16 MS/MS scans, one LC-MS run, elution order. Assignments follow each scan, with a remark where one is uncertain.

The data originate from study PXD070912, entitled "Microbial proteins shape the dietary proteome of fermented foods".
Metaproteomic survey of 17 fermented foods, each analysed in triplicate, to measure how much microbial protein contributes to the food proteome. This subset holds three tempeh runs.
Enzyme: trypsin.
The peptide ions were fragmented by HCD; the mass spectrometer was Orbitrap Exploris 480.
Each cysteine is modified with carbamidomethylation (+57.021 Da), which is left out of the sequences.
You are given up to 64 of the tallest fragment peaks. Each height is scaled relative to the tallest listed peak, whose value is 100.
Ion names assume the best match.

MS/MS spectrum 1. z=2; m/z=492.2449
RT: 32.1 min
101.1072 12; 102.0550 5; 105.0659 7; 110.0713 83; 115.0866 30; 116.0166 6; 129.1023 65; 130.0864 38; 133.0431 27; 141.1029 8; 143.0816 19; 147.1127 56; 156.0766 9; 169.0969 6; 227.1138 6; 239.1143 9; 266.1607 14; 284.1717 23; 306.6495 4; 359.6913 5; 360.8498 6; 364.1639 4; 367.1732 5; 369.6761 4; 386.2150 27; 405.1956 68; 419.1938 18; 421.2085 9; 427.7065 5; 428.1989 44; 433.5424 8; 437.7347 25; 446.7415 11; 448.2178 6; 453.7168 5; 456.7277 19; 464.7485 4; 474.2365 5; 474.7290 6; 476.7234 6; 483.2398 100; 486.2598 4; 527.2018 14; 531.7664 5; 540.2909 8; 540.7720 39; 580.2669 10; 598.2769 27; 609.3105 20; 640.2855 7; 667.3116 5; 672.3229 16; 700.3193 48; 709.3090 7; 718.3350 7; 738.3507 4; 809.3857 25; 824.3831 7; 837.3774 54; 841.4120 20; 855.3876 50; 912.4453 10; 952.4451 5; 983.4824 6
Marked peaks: 101.1072 (imm. K), 110.0713 (imm. H), 115.0866 (a2), 129.1023 (y1-H2O), 130.0864 (y1-NH3), 133.0431 (imm. C(cam)), 143.0816 (b2), 147.1127 (y1), 266.1607 (y2-H2O), 284.1717 (y2), 386.2150 (b4), 419.1938 (b8^2+), 421.2085 (y7^2+), 448.2178 (y8-NH3^2+), 456.7277 (y8^2+), 483.2398 (precursor-H2O^2+), 540.2909 (b6), 598.2769 (y5), 672.3229 (a7), 700.3193 (b7), 809.3857 (a8), 824.3831 (y7-NH3), 837.3774 (b8), 841.4120 (y7), 912.4453 (y8), 983.4824 (precursor)
Best hit: AASRPGCHK
How sure: 0.99
Elemental formula: C39H66N16O12S
Theoretical neutral mass: 982.4767 Da
Share of listed intensity explained: 63%
Cleavages seen: 6 of 8
Termini: one end was not made by the enzyme

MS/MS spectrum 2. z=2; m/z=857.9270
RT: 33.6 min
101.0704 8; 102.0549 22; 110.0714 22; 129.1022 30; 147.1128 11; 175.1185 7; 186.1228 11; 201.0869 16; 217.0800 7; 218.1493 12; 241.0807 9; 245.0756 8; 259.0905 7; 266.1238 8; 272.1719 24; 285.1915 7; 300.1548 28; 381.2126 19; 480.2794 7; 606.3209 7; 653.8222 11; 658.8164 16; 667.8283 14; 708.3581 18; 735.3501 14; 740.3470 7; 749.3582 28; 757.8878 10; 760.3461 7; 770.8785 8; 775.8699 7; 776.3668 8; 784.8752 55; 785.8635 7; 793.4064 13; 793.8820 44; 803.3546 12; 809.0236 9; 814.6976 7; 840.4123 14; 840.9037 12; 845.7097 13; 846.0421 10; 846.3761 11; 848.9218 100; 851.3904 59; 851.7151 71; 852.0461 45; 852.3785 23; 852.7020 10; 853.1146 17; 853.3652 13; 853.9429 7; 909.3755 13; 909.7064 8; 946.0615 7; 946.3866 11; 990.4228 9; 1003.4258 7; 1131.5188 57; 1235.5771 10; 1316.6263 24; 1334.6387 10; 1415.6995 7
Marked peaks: 102.0549 (a1), 110.0714 (imm. H), 129.1022 (y1-H2O), 147.1128 (y1), 186.1228 (internal GK), 201.0869 (b2), 218.1493 (y2), 285.1915 (internal VGK), 300.1548 (b3), 381.2126 (y3), 480.2794 (y4), 658.8164 (y11^2+), 667.8283 (b12^2+), 708.3581 (y12^2+), 740.3470 (b13-H2O^2+), 749.3582 (b13^2+), 757.8878 (y13^2+), 760.3461 (y6), 775.8699 (b14-H2O^2+), 776.3668 (b14-NH3^2+), 784.8752 (b14^2+), 793.4064 (y14^2+), 848.9218 (precursor-H2O^2+), 1131.5188 (y9), 1235.5771 (b11), 1316.6263 (y11), 1334.6387 (b12), 1415.6995 (y12)
Best hit: EAVVGKPHHEEVYAK with a sodium ion in place of a proton (+21.982 Da); the site is not settled
How sure: 0.90

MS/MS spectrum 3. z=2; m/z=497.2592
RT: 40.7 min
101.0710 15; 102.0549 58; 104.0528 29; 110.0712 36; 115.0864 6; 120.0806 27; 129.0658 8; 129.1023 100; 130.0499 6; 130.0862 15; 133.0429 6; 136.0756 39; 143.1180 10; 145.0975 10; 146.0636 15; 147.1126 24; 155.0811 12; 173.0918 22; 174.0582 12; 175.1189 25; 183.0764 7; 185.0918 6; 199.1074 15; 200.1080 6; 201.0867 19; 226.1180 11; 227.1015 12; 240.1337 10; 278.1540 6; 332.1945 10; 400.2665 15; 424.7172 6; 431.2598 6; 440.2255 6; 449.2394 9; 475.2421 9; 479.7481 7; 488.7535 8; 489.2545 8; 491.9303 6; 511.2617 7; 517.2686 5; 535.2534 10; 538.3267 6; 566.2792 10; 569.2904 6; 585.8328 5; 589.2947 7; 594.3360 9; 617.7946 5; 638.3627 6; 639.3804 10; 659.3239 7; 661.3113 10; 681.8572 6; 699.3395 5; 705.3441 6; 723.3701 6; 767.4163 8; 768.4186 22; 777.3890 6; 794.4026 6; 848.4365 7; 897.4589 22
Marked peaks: 102.0549 (imm. E), 110.0712 (imm. H), 175.1189 (y1), 199.1074 (a2), 227.1015 (b2), 400.2665 (y3), 767.4163 (y6)
Best hit: PEETHPKR
How sure: 0.30

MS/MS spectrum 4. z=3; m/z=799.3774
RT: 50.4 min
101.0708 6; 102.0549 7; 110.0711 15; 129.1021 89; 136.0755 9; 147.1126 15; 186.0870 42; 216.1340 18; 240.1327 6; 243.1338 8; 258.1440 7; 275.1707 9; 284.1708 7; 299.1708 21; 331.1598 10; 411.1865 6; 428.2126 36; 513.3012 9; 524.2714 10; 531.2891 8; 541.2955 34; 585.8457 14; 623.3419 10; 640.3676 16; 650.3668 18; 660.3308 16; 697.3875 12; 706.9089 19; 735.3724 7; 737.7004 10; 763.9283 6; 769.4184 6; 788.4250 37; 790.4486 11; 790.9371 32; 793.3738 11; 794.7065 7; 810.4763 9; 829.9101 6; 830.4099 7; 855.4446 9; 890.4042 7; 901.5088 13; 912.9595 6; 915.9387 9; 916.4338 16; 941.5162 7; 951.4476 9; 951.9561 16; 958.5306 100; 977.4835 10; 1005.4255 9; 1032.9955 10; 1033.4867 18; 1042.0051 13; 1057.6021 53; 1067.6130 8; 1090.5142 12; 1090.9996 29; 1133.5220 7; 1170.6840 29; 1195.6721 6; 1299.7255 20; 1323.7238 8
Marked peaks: 101.0708 (imm. Q), 110.0711 (imm. H), 129.1021 (y1-H2O), 136.0755 (imm. Y), 147.1126 (y1), 216.1340 (b2), 284.1708 (y2), 331.1598 (b3), 793.3738 (precursor-NH3^3+), 829.9101 (y15^2+), 830.4099 (y15^2+ iso1), 890.4042 (y8), 915.9387 (y17^2+), 916.4338 (y17^2+ iso1), 951.4476 (y18^2+), 951.9561 (y18^2+ iso1), 1005.4255 (y9), 1032.9955 (y19^2+), 1090.5142 (y20^2+), 1133.5220 (y10)
Best hit: SKDYAGDAVQNIKDYAN[Deamidated]DAAHK picked at isotope +1
How sure: 0.80
Other candidates: SKDYAGDAVQN[Deamidated]IKDYAN[Deamidated]DAAHK (prob. 0.05)

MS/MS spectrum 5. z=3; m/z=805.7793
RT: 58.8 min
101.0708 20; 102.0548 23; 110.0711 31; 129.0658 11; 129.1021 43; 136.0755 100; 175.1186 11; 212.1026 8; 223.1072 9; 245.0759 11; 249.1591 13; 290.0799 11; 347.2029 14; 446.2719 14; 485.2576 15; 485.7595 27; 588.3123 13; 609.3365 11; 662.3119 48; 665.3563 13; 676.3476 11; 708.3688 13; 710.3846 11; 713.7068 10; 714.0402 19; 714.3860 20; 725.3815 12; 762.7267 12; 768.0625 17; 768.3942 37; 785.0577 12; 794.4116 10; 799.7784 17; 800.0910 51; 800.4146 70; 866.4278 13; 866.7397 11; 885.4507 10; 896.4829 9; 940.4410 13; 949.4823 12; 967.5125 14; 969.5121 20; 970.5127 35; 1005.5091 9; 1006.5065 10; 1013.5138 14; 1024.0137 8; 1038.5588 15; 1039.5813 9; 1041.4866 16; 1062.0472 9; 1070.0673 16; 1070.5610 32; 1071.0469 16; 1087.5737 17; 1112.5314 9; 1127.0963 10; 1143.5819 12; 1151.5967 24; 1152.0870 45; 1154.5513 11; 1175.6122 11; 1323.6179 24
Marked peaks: none made
Best hit: unidentified

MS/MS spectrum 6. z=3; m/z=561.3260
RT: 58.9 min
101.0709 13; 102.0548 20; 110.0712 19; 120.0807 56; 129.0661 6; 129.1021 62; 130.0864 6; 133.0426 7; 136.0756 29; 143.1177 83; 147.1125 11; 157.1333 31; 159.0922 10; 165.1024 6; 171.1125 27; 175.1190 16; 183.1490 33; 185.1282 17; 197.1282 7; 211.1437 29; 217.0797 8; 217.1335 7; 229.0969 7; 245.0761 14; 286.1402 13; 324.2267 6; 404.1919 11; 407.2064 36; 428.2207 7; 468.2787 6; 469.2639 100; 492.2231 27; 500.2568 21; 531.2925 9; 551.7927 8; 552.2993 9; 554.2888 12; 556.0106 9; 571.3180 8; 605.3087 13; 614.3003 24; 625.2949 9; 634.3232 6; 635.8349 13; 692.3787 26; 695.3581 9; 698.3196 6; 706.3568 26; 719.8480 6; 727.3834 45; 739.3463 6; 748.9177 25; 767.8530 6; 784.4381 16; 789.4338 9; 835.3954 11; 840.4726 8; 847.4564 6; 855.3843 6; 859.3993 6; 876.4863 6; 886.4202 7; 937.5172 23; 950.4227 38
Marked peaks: 102.0548 (imm. E), 110.0712 (imm. H), 120.0807 (imm. F), 157.1333 (a2), 175.1190 (y1), 185.1282 (b2), 571.3180 (y10^2+), 635.8349 (y11^2+), 692.3787 (y12^2+), 748.9177 (y13^2+), 784.4381 (y14^2+)
Best hit: LAILEARAHTFVSPR picked at isotope +1
How sure: 0.85
Elemental formula: C76H125N23O20
Theoretical neutral mass: 1679.9471 Da
Share of listed intensity explained: 21%
Cleavages seen: 6 of 14

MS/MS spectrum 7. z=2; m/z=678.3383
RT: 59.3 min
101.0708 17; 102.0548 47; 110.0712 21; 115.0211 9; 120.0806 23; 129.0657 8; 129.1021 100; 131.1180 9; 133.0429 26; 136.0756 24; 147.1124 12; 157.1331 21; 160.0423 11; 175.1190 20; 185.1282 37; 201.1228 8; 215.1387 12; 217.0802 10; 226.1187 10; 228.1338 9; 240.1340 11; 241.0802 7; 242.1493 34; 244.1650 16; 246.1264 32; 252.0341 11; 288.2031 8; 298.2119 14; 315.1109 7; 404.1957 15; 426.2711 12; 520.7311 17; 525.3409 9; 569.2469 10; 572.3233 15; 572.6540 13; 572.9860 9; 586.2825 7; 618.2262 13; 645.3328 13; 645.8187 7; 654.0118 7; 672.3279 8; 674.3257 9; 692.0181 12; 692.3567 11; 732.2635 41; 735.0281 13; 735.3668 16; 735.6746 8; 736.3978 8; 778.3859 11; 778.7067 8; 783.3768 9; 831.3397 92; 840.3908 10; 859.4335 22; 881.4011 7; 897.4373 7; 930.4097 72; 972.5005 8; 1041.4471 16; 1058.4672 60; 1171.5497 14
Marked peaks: 101.0708 (imm. Q), 102.0548 (imm. E), 133.0429 (imm. C(cam)), 157.1331 (a2), 175.1190 (y1), 185.1282 (b2), 298.2119 (b3), 426.2711 (b4), 520.7311 (y9-H2O^2+), 525.3409 (b5), 586.2825 (y10^2+), 618.2262 (y5), 831.3397 (y7), 930.4097 (y8), 1041.4471 (y9-NH3), 1058.4672 (y9), 1171.5497 (y10)
Best hit: ALIQVVNCN[Ammonia-loss]GER
How sure: 0.65

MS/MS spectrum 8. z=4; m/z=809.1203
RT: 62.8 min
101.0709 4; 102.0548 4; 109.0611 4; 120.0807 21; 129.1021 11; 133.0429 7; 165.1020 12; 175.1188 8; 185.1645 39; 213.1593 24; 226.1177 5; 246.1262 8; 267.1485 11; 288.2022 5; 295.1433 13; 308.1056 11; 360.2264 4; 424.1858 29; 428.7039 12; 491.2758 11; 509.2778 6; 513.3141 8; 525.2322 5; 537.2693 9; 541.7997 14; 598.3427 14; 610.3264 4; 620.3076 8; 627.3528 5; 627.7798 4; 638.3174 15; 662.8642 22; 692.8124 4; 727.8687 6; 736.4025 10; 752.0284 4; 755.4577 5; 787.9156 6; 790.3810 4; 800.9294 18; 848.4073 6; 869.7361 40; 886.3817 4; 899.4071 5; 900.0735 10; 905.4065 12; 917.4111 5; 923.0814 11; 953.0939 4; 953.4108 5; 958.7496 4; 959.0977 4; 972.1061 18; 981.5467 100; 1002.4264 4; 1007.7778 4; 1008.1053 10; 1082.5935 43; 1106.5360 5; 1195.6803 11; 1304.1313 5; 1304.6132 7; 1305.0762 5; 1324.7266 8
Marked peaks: 101.0709 (imm. Q), 102.0548 (imm. E), 120.0807 (imm. F), 133.0429 (imm. C(cam)), 175.1188 (y1), 185.1645 (a2), 213.1593 (b2), 360.2264 (b3), 428.7039 (y7^2+), 727.8687 (y13^2+), 905.4065 (y24^3+), 953.4108 (y8-H2O), 958.7496 (y25^3+), 1007.7778 (y26^3+), 1008.1053 (y26^3+ iso1)
Best hit: LVFCP[Oxidation]QQAEDDKCGDIGISIDHDDGTRR
How sure: 0.35

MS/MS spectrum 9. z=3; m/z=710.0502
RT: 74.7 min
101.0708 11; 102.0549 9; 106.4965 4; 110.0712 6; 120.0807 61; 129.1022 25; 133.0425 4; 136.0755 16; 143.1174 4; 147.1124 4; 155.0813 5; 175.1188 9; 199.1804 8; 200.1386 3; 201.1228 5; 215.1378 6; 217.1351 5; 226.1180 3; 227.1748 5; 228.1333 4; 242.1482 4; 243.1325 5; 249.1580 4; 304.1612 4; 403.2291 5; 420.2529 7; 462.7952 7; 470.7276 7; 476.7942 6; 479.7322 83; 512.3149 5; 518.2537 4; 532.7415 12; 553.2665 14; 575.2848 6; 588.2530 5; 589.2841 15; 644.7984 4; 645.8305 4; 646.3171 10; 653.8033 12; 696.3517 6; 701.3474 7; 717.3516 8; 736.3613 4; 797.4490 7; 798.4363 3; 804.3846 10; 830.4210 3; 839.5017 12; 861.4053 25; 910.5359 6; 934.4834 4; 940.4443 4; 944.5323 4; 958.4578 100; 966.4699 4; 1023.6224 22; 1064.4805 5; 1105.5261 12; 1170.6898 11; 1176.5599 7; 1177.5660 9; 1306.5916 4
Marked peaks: 101.0708 (imm. Q), 120.0807 (imm. F), 199.1804 (a2), 227.1748 (b2), 512.3149 (y9^2+), 910.5359 (y8), 940.4443 (b10-H2O), 958.4578 (b10), 1023.6224 (y9), 1105.5261 (b11), 1170.6898 (y10)
Best hit: ILVDGGSSDNFIQPRVAQVL
How sure: 0.30

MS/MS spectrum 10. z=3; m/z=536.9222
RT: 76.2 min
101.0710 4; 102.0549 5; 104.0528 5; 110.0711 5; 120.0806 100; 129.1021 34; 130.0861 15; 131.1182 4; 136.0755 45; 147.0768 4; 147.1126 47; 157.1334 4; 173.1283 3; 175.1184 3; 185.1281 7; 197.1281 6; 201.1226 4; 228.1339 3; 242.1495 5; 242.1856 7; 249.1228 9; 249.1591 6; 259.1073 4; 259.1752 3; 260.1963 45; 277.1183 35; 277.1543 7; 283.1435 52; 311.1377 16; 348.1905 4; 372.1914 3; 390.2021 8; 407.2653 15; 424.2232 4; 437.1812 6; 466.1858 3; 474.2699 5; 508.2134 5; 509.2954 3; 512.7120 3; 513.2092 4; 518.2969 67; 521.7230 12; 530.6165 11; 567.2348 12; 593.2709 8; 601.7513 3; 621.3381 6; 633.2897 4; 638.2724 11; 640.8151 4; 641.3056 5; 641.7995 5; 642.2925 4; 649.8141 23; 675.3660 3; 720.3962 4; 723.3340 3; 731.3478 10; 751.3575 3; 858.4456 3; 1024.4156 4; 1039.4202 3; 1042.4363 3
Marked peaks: 101.0710 (imm. Q), 102.0549 (imm. E), 120.0806 (imm. F), 129.1021 (y1-H2O), 130.0861 (y1-NH3), 136.0755 (imm. Y), 147.1126 (y1), 157.1334 (internal LA-CO), 185.1281 (internal LA), 242.1495 (internal LAG), 242.1856 (y2-H2O), 249.1228 (internal EF-CO), 249.1591 (internal YL-CO), 259.1073 (internal EF-H2O), 260.1963 (y2), 277.1183 (internal EF), 277.1543 (internal YL), 283.1435 (a2), 311.1377 (b2), 348.1905 (internal YLA), 372.1914 (internal EFL-H2O), 390.2021 (internal EFL), 407.2653 (y3), 424.2232 (b3), 518.2969 (y4-H2O), 593.2709 (y10^2+), 640.8151 (y11-H2O^2+), 641.3056 (y11-NH3^2+), 649.8141 (y11^2+), 731.3478 (y12^2+)
Best hit: FYLAGNQEQEFLK + a sodium ion in place of a proton (+21.982 Da) (site open)
How sure: 0.90

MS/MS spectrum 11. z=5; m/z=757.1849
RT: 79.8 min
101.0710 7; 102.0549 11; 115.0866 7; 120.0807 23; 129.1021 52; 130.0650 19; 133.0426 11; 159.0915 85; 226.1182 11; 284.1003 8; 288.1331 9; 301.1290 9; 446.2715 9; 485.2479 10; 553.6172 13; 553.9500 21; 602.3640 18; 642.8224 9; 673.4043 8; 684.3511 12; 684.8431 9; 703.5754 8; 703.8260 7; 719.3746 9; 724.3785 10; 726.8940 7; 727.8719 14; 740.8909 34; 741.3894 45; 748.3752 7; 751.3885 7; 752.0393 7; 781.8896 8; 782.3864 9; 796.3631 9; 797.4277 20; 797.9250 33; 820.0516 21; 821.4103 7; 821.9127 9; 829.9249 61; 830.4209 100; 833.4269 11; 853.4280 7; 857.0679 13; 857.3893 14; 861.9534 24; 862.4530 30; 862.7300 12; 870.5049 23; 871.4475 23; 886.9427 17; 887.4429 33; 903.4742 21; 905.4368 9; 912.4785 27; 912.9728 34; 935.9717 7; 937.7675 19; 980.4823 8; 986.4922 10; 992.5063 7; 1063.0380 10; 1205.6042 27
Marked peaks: 101.0710 (imm. Q), 102.0549 (imm. E), 120.0807 (imm. F), 133.0426 (imm. C(cam)), 159.0915 (imm. W), 446.2715 (y4), 553.6172 (y15^3+), 553.9500 (y15^3+ iso1), 602.3640 (y6), 673.4043 (y7), 684.3511 (b13^2+), 724.3785 (y13^2+), 740.8909 (b14^2+), 741.3894 (b14^2+ iso1), 797.4277 (b15^2+), 797.9250 (b15^2+ iso1), 821.4103 (y15-NH3^2+), 821.9127 (y15-NH3^2+ iso1), 829.9249 (y15^2+), 830.4209 (y15^2+ iso1), 833.4269 (y8), 853.4280 (b16-NH3^2+), 861.9534 (b16^2+), 862.4530 (b16^2+ iso1), 886.9427 (y16^2+), 887.4429 (y16^2+ iso1), 903.4742 (b17-H2O^2+), 912.4785 (b17^2+), 912.9728 (b17^2+ iso1), 1205.6042 (y11)
Best hit: ALKPDNRIESEGGLIETWNPNNKPFQCAGVALSR
How sure: 0.90
Elemental formula: C164H261N49O52S
Theoretical neutral mass: 3780.9006 Da
Share of listed intensity explained: 65%
Cleavages seen: 13 of 33
Termini: one end was not made by the enzyme

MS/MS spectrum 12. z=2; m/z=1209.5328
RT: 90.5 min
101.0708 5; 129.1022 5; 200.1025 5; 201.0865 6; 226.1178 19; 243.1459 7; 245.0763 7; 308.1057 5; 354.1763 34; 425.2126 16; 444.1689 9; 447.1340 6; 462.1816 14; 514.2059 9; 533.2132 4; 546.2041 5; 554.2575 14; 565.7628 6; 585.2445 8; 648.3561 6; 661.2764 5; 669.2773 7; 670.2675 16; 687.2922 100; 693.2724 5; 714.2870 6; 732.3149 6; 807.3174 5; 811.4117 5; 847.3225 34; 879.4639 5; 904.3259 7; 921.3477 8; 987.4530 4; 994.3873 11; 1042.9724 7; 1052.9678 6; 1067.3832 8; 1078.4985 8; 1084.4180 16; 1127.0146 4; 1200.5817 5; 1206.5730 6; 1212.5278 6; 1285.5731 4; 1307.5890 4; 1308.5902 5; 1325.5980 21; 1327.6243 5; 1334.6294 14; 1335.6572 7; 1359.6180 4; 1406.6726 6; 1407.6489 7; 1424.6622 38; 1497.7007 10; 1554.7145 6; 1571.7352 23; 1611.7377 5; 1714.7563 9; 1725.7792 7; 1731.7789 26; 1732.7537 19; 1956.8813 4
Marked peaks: 101.0708 (imm. Q), 200.1025 (internal QA), 201.0865 (internal AE), 226.1178 (internal PQ), 245.0763 (y2-H2O), 308.1057 (internal FC), 354.1763 (internal PQQ), 425.2126 (internal PQQA), 444.1689 (y4-H2O), 447.1340 (internal SDDE), 462.1816 (y4), 514.2059 (internal CPQQ), 533.2132 (internal FCPQ), 546.2041 (b5), 554.2575 (internal PQQAE), 669.2773 (y6-H2O), 670.2675 (y6-NH3), 687.2922 (y6), 693.2724 (b6), 807.3174 (b7), 847.3225 (y7), 904.3259 (b8-NH3), 921.3477 (b8), 994.3873 (y8), 1042.9724 (b17^2+), 1067.3832 (b9-NH3), 1078.4985 (b18^2+), 1084.4180 (b9), 1212.5278 (b10), 1307.5890 (b11-H2O), 1308.5902 (b11-NH3), 1325.5980 (b11), 1334.6294 (y11), 1406.6726 (b12-H2O), 1407.6489 (b12-NH3), 1424.6622 (b12), 1497.7007 (y12), 1554.7145 (b13-NH3), 1571.7352 (b13), 1611.7377 (y13), 1714.7563 (b14-NH3), 1725.7792 (y14), 1731.7789 (b14), 1956.8813 (b16)
Best hit: VSDDEFNNYKLVFCPQQAED
How sure: 0.99
Elemental formula: C105H152N26O38S
Theoretical neutral mass: 2417.0482 Da
Share of listed intensity explained: 83%
Cleavages seen: 13 of 19
Termini: one end was not made by the enzyme

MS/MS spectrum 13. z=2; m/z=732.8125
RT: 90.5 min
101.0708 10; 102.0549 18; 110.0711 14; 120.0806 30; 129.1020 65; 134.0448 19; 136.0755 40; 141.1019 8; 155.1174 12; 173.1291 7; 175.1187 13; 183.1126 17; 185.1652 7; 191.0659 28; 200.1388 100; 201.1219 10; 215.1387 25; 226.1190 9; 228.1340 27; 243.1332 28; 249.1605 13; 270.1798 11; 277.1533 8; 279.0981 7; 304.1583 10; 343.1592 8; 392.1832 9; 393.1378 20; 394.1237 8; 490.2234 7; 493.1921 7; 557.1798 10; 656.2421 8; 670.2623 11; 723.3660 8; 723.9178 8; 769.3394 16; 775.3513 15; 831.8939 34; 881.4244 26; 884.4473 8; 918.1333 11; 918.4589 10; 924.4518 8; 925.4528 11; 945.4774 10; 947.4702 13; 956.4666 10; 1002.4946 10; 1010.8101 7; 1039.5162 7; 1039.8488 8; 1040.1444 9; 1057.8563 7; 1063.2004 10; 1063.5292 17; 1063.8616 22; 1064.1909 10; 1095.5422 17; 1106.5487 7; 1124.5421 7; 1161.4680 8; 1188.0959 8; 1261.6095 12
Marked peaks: 134.0448 (y1), 136.0755 (imm. Y), 191.0659 (y2), 249.1605 (a2), 277.1533 (b2), 392.1832 (b3), 670.2623 (b5), 769.3394 (b6), 1161.4680 (b9)
Best hit: IYDYDVYNDLGD
How sure: 0.90
Elemental formula: C66H89N13O25
Theoretical neutral mass: 1463.6093 Da
Share of listed intensity explained: 16%
Cleavages seen: 7 of 11
Termini: one end was not made by the enzyme

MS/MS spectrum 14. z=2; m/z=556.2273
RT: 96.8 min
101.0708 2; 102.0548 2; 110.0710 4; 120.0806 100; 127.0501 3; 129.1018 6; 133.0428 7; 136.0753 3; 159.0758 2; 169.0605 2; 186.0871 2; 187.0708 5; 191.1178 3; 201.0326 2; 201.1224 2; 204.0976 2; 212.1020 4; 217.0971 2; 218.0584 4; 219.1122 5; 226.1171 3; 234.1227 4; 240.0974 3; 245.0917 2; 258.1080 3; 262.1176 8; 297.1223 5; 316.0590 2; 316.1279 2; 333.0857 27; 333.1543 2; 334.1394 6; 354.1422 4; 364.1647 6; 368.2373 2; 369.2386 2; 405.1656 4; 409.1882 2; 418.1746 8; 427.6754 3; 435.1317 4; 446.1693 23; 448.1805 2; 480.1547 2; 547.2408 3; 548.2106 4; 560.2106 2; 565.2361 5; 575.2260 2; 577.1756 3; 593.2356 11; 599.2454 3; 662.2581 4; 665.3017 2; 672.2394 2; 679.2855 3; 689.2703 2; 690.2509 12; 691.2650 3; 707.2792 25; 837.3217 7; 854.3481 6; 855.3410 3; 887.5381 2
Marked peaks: 120.0806 (imm. F), 133.0428 (a1), 169.0605 (y2-H2O), 187.0708 (y2), 191.1178 (internal FA-CO), 218.0584 (b2), 219.1122 (internal FA), 234.1227 (internal FN-CO), 240.0974 (y3-H2O), 258.1080 (y3), 262.1176 (internal FN), 316.1279 (internal FAN[Ammonia-loss]), 333.0857 (b3), 333.1543 (internal NFA), 409.1882 (internal FNF), 418.1746 (a4), 446.1693 (b4), 575.2260 (b5-H2O), 593.2356 (b5), 679.2855 (a6), 689.2703 (b6-H2O), 690.2509 (b6-NH3), 707.2792 (b6), 837.3217 (b7-NH3), 854.3481 (b7)
Best hit: CGDLFNFAN[Ammonia-loss]A
How sure: 0.70

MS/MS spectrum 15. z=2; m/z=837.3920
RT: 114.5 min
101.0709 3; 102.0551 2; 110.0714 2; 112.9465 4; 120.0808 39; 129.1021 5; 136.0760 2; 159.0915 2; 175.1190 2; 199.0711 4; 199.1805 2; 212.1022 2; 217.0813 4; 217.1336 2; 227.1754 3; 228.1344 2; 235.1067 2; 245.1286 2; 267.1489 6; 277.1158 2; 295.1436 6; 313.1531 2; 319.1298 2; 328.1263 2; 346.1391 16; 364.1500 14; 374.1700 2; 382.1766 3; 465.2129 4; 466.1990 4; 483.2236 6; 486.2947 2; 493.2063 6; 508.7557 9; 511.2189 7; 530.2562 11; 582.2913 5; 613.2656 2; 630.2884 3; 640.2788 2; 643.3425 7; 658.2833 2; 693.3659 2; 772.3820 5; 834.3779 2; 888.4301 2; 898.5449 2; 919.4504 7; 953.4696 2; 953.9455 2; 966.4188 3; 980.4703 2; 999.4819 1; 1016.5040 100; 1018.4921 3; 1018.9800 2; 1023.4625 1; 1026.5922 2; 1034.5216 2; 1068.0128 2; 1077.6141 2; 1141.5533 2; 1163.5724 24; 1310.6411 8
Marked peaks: 102.0551 (a1), 120.0808 (imm. F), 199.0711 (b2-H2O), 217.0813 (b2), 217.1336 (internal FP-CO), 235.1067 (internal SF), 245.1286 (internal FP), 267.1489 (internal FF-CO), 277.1158 (internal FE), 295.1436 (internal FF), 346.1391 (b3-H2O), 364.1500 (b3), 374.1700 (internal PFE), 382.1766 (internal SFF), 483.2236 (a4), 493.2063 (b4-H2O), 508.7557 (y8^2+), 511.2189 (b4), 530.2562 (y4), 582.2913 (y9^2+), 630.2884 (a5), 640.2788 (b5-H2O), 643.3425 (y5), 658.2833 (b5), 772.3820 (y6), 919.4504 (y7), 999.4819 (y8-NH3), 1016.5040 (y8), 1163.5724 (y9), 1310.6411 (y10)
Best hit: ESFFFPFELPREE
How sure: 0.99
Elemental formula: C81H108N16O23
Theoretical neutral mass: 1672.7773 Da
Share of listed intensity explained: 80%
Cleavages seen: 8 of 12
Termini: one end was not made by the enzyme

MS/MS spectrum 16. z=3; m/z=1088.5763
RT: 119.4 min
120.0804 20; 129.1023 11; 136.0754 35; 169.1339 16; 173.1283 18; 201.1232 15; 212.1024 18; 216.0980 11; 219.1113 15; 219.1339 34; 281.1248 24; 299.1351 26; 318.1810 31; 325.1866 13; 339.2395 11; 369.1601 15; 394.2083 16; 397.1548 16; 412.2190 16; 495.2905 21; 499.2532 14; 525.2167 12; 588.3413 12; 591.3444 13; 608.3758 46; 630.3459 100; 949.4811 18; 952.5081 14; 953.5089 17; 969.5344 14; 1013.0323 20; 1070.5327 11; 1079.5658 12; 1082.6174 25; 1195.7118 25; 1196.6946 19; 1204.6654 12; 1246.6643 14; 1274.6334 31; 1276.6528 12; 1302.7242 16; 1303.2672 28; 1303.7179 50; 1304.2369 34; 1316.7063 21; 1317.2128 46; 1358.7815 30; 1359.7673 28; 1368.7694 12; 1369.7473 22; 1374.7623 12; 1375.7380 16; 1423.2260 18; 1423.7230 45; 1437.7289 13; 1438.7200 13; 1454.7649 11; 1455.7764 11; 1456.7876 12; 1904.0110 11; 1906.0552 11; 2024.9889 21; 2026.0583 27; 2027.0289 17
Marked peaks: 120.0804 (imm. F), 136.0754 (imm. Y), 201.1232 (y2-H2O), 219.1339 (y2), 281.1248 (internal PNS-H2O), 299.1351 (internal PNS), 325.1866 (internal PVQ), 412.2190 (internal IPNS), 495.2905 (b5), 499.2532 (internal PNSIS), 588.3413 (internal PYTLL), 591.3444 (b6-NH3), 608.3758 (b6), 630.3459 (y6), 952.5081 (y18^2+), 969.5344 (b9), 1082.6174 (b10), 1195.7118 (b11), 1204.6654 (y11), 1316.7063 (b24^2+), 1317.2128 (b24^2+ iso1), 1358.7815 (b12), 1374.7623 (y13), 1375.7380 (y25-NH3^2+), 1456.7876 (b27-H2O^2+), 1904.0110 (y18)
Best hit: LGPVQLPYTLLYPSSEEGLTFRGIPNSISI picked at isotope +2
How sure: 0.90
Elemental formula: C151H237N35O45
Theoretical neutral mass: 3260.7333 Da
Share of listed intensity explained: 46%
Cleavages seen: 10 of 29